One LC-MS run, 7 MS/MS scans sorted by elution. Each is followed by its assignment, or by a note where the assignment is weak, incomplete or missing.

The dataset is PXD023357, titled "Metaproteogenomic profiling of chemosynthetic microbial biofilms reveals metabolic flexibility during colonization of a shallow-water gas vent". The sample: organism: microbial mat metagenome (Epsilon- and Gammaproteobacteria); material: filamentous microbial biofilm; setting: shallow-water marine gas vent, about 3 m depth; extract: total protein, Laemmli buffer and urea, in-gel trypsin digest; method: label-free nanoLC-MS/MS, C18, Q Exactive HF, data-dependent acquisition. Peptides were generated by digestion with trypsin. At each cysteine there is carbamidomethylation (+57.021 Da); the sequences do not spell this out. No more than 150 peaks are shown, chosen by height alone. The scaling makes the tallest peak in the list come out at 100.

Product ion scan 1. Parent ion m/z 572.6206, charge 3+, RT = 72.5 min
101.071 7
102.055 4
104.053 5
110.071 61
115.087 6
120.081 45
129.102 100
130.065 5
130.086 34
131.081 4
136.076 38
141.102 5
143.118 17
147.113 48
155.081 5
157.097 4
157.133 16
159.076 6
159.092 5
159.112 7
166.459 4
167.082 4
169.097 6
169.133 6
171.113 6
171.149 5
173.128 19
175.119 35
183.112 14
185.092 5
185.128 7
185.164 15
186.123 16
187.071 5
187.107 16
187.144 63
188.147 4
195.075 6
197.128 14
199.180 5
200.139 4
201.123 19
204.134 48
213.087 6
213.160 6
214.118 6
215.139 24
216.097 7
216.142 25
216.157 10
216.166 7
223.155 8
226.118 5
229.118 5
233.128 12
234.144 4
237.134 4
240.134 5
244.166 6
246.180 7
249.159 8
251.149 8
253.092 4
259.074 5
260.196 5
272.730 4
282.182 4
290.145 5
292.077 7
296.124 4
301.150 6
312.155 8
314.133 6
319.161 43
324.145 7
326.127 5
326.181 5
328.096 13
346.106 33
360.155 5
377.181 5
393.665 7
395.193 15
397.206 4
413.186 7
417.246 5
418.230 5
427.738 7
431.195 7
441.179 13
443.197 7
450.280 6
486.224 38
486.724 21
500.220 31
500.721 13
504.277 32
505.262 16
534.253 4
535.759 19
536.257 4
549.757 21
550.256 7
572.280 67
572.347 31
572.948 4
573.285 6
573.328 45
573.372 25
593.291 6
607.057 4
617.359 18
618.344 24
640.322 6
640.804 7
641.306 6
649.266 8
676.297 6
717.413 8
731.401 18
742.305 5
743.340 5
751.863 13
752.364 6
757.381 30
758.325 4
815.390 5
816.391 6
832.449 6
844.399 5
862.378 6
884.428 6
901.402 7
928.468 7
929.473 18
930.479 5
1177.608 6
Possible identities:
1. GGVGMHHWHVISVN[Deamidated]GK [99%]
Chemical formula: C76H114N24O20S; Calculated mass: 1714.8362 Da; Measured neutral mass: 1714.840 Da; Stretches of unproven order: G1-V3, G4-H6
Interpreted peaks:
- y1-H2O, 129.102
- immonium H, 110.071
- y1, 147.113
- y2, 204.134
- y3, 319.161
- y1-NH3, 130.086
- b9 2+, 500.220
- y6, 618.344
- b10 2+, 549.757
- a3, 186.123
- y2-NH3, 187.107
- y5, 505.262
- b9 2+ iso1, 500.721
- y13 2+, 751.863
- y7, 717.413
- b10 2+ iso1, 550.256
- b12-H2O 2+, 640.804
- y8 2+, 427.738
- y13 2+ iso1, 752.364
- b12-H2O 2+ iso1, 641.306
- b7, 676.297
- b8, 862.378
- y3-H2O, 301.150
- y10, 1177.608
- b3, 214.118
- immonium M, 104.053
- y4, 418.230
- int(GMH), 326.127
- immonium W, 159.092

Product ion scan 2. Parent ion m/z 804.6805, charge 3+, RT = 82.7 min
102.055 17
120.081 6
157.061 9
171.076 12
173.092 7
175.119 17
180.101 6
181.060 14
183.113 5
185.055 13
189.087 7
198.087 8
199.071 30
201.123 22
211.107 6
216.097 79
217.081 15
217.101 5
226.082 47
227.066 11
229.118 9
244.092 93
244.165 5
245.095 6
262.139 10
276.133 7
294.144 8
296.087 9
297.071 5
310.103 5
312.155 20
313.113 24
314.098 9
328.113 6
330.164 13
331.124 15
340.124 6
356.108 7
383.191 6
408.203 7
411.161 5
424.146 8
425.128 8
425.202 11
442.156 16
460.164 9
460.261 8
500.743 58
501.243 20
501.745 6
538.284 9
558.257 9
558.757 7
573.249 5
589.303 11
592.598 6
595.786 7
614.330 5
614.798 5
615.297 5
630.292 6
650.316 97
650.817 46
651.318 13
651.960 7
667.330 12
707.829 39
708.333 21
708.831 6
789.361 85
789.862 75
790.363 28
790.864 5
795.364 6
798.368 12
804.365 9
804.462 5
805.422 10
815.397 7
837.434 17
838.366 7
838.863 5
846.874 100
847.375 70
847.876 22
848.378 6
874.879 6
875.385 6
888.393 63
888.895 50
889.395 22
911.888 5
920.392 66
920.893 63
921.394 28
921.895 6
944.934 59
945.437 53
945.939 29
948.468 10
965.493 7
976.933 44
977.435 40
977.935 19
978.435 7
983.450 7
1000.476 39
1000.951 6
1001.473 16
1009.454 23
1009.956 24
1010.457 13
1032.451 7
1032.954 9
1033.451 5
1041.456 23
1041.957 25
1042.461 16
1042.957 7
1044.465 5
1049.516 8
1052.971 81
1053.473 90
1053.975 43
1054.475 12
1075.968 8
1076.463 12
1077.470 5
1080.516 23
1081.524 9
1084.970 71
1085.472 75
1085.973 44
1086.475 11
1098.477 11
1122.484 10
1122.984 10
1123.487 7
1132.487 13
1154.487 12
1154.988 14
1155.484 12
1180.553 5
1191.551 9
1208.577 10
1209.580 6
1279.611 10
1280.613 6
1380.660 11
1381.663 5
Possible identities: not identified
Measured neutral mass: 2411.020 Da

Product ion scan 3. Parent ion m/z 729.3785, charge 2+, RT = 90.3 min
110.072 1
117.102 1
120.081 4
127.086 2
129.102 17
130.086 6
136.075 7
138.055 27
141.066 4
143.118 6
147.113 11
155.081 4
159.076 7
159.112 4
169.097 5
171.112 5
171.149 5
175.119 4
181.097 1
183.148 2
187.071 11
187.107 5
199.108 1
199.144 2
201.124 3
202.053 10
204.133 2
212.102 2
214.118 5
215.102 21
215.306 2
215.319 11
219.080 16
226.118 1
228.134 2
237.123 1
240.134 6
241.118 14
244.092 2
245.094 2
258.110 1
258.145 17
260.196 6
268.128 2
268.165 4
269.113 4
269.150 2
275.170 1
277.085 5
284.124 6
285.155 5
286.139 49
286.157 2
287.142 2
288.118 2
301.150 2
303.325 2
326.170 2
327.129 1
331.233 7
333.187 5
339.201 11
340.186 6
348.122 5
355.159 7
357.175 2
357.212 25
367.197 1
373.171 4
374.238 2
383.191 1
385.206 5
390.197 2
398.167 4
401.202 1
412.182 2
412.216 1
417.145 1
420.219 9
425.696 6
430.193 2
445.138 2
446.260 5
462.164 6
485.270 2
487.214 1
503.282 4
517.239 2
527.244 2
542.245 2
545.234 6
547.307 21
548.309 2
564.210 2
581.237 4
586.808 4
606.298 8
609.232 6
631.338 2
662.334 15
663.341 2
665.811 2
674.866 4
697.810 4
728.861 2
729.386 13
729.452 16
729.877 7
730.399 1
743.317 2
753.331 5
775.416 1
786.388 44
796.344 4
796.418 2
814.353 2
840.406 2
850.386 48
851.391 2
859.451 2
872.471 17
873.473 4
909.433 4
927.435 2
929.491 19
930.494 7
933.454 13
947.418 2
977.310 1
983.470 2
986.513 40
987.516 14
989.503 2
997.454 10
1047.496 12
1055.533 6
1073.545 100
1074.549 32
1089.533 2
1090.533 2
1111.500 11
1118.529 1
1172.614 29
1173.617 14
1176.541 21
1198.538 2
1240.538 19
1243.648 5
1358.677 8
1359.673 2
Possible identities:
1. VN[Deamidated]AVSGGPIDTDALK [99%]
Chemical formula: C62H104N16O24; Calculated mass: 1456.7409 Da; Measured neutral mass: 1456.742 Da; Stretches of unproven order: none
Interpreted peaks:
- y11, 1073.545
- b3, 286.139
- y10, 986.513
- y11 iso1, 1074.549
- y12, 1172.614
- a4, 357.212
- b2, 215.102
- y5, 547.307
- y9, 929.491
- a3, 258.145
- y1-H2O, 129.102
- y8, 872.471
- y6, 662.334
- y10 iso1, 987.516
- y12 iso1, 1173.617
- y1, 147.113
- int(N[Deamidated]A), 187.071
- y14, 1358.677
- int(N[Deamidated]A-CO), 159.076
- y3, 331.233
- y9 iso1, 930.494
- int(AV-CO), 143.118
- y1-NH3, 130.086
- y11-H2O, 1055.533
- y2, 260.196
- y13, 1243.648
- a2, 187.107
- y4, 446.260
- b4, 385.206
- int(AV), 171.112
- int(GP), 155.081
- y8 iso1, 873.473
- y12 2+, 586.808
- int(GPI), 268.165
- b3-NH3, 269.113
- int(N[Deamidated]AVS), 373.171
- b3 iso1, 287.142
- int(GP-CO), 127.086
- int(PIDTD), 542.245
- int(PID), 326.170
- int(TDA), 288.118
- y5 iso1, 548.309
- int(GGP), 212.102
- b9, 796.418
- b3-H2O, 268.128
- y14 iso1, 1359.673
- int(VSGG), 301.150
- y6 iso1, 663.341
- y7, 775.416
- int(TDAL), 401.202
- int(GPID), 383.191
- b4-H2O, 367.197

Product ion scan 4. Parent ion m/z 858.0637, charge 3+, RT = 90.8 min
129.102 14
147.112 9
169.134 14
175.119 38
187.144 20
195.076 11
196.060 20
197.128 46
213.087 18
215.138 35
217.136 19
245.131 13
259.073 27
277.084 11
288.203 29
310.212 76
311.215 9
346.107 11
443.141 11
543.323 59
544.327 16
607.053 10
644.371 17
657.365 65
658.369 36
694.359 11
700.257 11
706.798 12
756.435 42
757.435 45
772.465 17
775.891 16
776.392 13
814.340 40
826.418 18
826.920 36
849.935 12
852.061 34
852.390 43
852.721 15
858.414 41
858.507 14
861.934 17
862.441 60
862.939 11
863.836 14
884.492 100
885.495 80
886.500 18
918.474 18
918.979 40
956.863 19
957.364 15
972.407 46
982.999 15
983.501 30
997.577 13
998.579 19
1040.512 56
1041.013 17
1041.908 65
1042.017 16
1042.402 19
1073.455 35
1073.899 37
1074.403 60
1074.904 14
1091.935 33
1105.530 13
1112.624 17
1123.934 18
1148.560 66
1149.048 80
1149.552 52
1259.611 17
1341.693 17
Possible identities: no confident match
Measured neutral mass: 2571.169 Da

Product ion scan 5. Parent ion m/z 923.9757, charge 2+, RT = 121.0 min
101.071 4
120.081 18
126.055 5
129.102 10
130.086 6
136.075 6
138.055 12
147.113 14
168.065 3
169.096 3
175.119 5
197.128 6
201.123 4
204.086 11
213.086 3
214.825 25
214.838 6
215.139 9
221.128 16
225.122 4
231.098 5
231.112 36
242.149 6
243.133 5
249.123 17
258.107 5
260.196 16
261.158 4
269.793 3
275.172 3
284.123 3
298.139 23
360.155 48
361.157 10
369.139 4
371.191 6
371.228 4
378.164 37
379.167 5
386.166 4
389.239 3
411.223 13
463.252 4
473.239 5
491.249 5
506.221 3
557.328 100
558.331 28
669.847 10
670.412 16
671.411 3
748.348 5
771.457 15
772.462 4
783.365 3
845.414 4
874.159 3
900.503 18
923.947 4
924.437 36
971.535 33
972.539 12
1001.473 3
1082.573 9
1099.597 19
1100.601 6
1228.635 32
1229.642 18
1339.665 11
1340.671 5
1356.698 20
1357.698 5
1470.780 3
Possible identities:
1. FTEIQEQAE[Methyl]SLPAEIK [35%]
Measured neutral mass: 1845.937 Da
Interpreted peaks:
- y5, 557.328
- b3-H2O, 360.155
- b3, 378.164
- b2-H2O, 231.112
- y9, 971.535
- y11, 1228.635
- y5 iso1, 558.331
- int(PAE), 298.139
- y12, 1356.698
- y10, 1099.597
- immonium F, 120.081
- y11 iso1, 1229.642
- y8, 900.503
- b2, 249.123
- y6, 670.412
- y2, 260.196
- a2, 221.128
- y1, 147.113
- int(LPAE), 411.223
- y9 iso1, 972.539
- y12-NH3, 1339.665
- b3-H2O iso1, 361.157
- y12-H2O 2+, 669.847
- y1-H2O, 129.102
- int(EI-CO), 215.139
- y10-NH3, 1082.573
- int(IQ), 242.149
- int(EIQ), 371.191
- y1-NH3, 130.086
- y10 iso1, 1100.601
- int(QE), 258.107
- b4, 491.249
- int(EI), 243.133
- int(TE), 231.098
- b4-H2O, 473.239
- b3 iso1, 379.167
- y12 iso1, 1357.698
- b6, 748.348
- y12-NH3 iso1, 1340.671
- a4, 463.252
- int(SL), 201.123
- y3-H2O, 371.228
- int(QEQ), 386.166
- immonium Q, 101.071
- int(EI-H2O), 225.122
- y3, 389.239
- int(PA), 169.096
- y6 iso1, 671.411
- int(TE-H2O), 213.086

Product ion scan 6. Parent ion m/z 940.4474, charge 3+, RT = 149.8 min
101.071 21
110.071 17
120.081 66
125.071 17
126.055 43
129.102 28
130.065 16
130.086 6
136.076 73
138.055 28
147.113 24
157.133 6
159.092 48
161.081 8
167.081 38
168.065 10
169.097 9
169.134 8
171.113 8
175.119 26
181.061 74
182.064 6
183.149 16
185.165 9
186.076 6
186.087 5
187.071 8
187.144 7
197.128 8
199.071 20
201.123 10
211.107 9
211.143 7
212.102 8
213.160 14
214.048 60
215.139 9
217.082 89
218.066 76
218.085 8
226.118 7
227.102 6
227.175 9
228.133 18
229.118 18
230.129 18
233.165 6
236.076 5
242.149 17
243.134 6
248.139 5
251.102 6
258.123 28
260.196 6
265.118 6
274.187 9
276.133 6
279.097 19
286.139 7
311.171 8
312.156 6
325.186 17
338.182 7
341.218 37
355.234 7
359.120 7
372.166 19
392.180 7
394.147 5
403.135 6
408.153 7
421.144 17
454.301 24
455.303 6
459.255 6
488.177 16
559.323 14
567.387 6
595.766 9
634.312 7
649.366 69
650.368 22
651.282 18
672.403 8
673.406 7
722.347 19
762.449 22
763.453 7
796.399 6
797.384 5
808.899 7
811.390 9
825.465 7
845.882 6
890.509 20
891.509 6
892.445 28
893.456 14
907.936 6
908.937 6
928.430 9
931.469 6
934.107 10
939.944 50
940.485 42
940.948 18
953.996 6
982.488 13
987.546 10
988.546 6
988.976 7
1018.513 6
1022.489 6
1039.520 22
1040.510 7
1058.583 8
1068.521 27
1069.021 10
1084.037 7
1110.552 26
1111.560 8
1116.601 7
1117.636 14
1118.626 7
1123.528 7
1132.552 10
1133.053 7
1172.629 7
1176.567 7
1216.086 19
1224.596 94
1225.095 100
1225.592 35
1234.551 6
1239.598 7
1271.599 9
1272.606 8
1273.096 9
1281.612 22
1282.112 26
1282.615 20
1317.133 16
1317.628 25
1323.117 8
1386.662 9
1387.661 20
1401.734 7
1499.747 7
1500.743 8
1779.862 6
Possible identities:
1. QFNDFSDKAHQIFEAFGLYASPER as its M+2 isotope [90%]
Chemical formula: C129H181N33O39; Calculated mass: 2816.3194 Da; Measured neutral mass: 2818.320 Da (M+2 peak); Stretches of unproven order: Q1-F2, N3-D7, K8-H10, G17-L18, Y19-E23
Interpreted peaks:
- immonium Y, 136.076
- immonium F, 120.081
- y8, 892.445
- b2-H2O, 258.123
- y1, 175.119
- y10, 1110.552
- y9, 1039.520
- a1, 101.071
- y12 iso1, 1387.661
- y6, 722.347
- b3-H2O, 372.166
- b11-NH3 2+, 651.282
- immonium H, 110.071
- b4-NH3, 488.177
- y8 iso1, 893.456
- y17 2+, 982.488
- precursor-NH3 3+, 934.107
- y22 2+, 1271.599
- y12, 1386.662
- b10 2+, 595.766
- y10 iso1, 1111.560
- y13 iso1, 1500.743
- y11, 1239.598
- y13, 1499.747
- b2, 276.133
- y9-NH3, 1022.489
- b14-NH3 2+, 845.882
- a2, 248.139

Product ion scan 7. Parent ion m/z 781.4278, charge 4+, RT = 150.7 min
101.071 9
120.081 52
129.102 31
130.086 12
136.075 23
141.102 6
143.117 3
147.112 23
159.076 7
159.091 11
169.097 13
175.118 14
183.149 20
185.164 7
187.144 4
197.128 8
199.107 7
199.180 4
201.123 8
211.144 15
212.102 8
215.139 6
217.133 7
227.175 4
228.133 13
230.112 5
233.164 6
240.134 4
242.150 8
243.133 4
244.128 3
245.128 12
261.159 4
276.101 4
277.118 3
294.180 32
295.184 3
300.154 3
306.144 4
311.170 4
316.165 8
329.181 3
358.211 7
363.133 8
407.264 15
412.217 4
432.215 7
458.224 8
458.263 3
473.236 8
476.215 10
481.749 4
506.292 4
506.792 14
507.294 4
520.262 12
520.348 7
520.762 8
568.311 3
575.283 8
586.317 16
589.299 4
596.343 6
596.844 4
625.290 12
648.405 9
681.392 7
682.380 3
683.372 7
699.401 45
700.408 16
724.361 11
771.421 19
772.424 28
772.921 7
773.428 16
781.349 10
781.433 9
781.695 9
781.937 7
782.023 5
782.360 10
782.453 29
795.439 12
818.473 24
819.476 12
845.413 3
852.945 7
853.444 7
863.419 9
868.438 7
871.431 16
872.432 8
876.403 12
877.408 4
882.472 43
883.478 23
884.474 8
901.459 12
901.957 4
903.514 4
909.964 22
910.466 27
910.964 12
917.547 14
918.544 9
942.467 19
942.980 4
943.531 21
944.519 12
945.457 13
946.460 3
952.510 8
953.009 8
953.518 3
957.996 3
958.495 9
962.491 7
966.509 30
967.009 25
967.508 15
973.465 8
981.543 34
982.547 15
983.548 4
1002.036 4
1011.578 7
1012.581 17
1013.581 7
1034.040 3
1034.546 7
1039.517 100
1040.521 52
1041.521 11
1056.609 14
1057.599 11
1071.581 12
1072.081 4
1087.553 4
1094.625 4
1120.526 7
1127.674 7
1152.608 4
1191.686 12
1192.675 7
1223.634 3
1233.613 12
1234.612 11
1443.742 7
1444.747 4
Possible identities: no confident match
Measured neutral mass: 3121.682 Da